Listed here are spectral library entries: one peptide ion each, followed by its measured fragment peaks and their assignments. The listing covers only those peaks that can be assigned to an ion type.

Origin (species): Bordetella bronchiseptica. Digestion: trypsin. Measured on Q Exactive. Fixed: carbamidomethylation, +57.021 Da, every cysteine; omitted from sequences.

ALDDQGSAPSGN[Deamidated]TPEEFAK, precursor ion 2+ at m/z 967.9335
101.072 13 immonium Q
120.081 18 immonium F
129.103 36 y1-H2O
147.113 21 y1
157.133 46 a2
185.129 37 b2
186.088 11 internal-QG
218.150 17 y2
227.102 26 internal-PE
231.061 16 internal-DD
244.091 14 internal-DQ
300.156 17 b3
356.146 18 internal-PEE
365.220 10 y3
415.183 17 b4
720.359 64 y6
740.317 20 b8-H2O
821.404 56 y7
993.451 13 y9
1177.542 100 y11
1248.590 21 y12
1392.618 17 y14
Certainty: 98%

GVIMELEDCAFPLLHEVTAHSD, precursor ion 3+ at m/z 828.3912
102.056 10 immonium E
104.053 21 immonium M
110.072 100 immonium H
120.081 18 immonium F
129.103 57 a2
133.043 12 immonium C(cam)
157.097 40 b2
183.150 12 internal-PL-CO
209.104 10 internal-AH
211.145 19 internal-PL
215.139 25 internal-EL-CO
217.137 45 internal-IM-CO
225.124 9 internal-EL-H2O
229.119 15 internal-EV
232.075 12 internal-CA
233.097 16 internal-ME-CO
243.134 18 internal-EL
245.077 8 internal-ED
245.132 30 internal-IM
261.091 57 internal-ME
270.181 90 b3
276.065 11 internal-DC
340.124 12 y3-H2O
347.102 25 internal-DCA
358.132 34 y3
374.175 33 internal-IME
379.145 10 internal-CAF
387.098 12 internal-EDC-H2O
405.108 14 internal-EDC
429.167 9 y4
476.145 11 internal-EDCA
530.210 17 y5
590.330 12 internal-PLLHE
609.811 12 y11(2+)
629.293 12 y6
689.399 15 internal-PLLHEV
758.330 13 y7
895.391 32 y8
1008.470 13 y9
1200.614 8 y11-H2O
1218.614 71 y11
1365.676 15 y12
Certainty: 98%

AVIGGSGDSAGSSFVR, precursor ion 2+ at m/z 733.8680
120.081 61 immonium F
143.118 83 a2
145.061 13 internal-GS
158.092 16 y1-NH3
171.113 100 b2
175.119 64 y1
216.098 19 internal-SAG
228.134 18 internal-IGG
257.160 10 y2-NH3
652.344 48 y6
810.411 43 y8
925.425 10 y9
982.456 46 y10
1069.506 23 y11
1126.509 30 y12
1183.537 74 y13
1296.625 14 y14
Certainty: 99%